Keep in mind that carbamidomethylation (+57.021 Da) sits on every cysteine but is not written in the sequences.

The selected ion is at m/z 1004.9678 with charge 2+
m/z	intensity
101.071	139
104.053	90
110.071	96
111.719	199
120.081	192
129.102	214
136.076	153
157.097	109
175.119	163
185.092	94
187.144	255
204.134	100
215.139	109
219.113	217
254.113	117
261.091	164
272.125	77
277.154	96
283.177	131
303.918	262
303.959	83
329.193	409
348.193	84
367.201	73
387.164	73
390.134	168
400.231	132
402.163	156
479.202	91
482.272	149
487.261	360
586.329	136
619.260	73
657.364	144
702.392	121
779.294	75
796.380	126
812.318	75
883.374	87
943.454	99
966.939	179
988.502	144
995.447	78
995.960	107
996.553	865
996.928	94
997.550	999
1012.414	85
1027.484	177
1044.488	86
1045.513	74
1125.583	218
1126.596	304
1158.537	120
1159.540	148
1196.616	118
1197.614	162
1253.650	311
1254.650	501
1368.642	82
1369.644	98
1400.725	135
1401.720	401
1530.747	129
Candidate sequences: not identified

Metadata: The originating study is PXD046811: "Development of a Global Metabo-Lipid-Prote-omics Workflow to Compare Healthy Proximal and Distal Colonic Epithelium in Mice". Sample: Mus musculus. Digestion enzyme: trypsin. MS2 spectra: HCD, acquired on Q Exactive HF-X.